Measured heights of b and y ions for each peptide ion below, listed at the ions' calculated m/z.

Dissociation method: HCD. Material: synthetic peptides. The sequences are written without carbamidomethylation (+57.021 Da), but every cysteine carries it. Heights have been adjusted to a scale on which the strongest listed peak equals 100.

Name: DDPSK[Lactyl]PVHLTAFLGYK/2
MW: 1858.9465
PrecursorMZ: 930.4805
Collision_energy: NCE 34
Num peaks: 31
147.113 27 y1
231.061 7 b2
310.176 19 y2
328.114 14 b3
367.198 94 y3
415.146 8 b4
480.282 19 y4
525.293 16 y9^2+
615.262 11 b5
623.353 12 y11^2+
627.350 16 y5
698.387 16 y6
712.315 2 b6
723.411 13 y12^2+
766.927 6 y13^2+
799.435 30 y7
811.383 2 b7
815.454 32 y14^2+
912.519 26 y8
948.442 5 b8
1049.578 36 y9
1061.526 5 b9
1148.646 8 y10
1162.574 4 b10
1233.611 5 b11
1245.699 100 y11
1380.679 5 b12
1445.815 6 y12
1493.763 3 b13
1532.847 5 y13
1550.785 4 b14

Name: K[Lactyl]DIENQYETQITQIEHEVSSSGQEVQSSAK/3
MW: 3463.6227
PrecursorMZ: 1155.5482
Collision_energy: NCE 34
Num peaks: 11
147.113 30 y1
316.150 100 b2
429.234 60 b3
558.277 16 b4
619.341 14 y6
800.378 16 b6
1107.528 19 y11
1187.080 20 y22^2+
1194.560 32 y12
1333.133 18 y24^2+
1422.671 23 y14

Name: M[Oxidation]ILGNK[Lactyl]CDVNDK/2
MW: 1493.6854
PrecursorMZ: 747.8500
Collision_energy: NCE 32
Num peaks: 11
147.113 79 y1
261.127 100 b2
374.211 52 b3
376.183 44 y3
431.232 7 b4
475.251 12 y4
545.275 5 b5
590.278 36 y5
617.284 7 b10^2+
745.391 3 b6
1121.489 15 y9

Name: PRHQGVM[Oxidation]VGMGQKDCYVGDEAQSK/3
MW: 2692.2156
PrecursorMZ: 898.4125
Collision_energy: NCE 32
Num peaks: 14
147.113 18 y1
234.145 28 y2
362.203 29 y3
417.204 3 y8^2+
433.241 17 y4
555.271 6 b10^2+
562.283 22 y5
677.310 10 y6
734.332 100 y7
792.852 1 y14^2+
833.400 77 y8
1008.964 2 b18^2+
1087.979 11 y20^2+
1156.494 2 y10

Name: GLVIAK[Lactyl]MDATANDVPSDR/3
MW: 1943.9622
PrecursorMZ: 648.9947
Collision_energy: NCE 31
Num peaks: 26
171.113 32 b2
175.119 38 y1
237.619 15 y4^2+
270.181 26 b3
290.146 2 y2
377.178 7 y3
383.265 7 b4
437.207 1 y8^2+
454.302 5 b5
474.231 100 y4
486.265 2 b9^2+
523.249 1 y10^2+
572.308 4 b11^2+
573.299 22 y5
629.329 1 b12^2+
646.283 2 y12^2+
654.419 6 b6
688.326 22 y6
785.459 6 b7
802.369 41 y7
838.401 5 y15^2+
873.406 6 y8
971.523 3 b9
974.454 1 y9
1160.518 2 y11
1291.558 2 y12

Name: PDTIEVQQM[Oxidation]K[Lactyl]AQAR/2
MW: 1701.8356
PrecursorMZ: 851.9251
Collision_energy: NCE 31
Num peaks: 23
175.119 32 y1
213.087 34 b2
246.156 15 y2
314.135 100 b3
374.215 19 y3
427.219 13 b4
445.252 27 y4
460.735 3 y7^2+
524.764 2 y8^2+
556.261 48 b5
645.368 11 y5
655.330 12 b6
783.388 2 b7
792.403 23 y6
911.447 3 b8
920.462 27 y7
1048.520 57 y8
1147.589 32 y9
1258.598 3 b10
1276.631 31 y10
1329.635 2 b11
1389.715 3 y11
1490.763 3 y12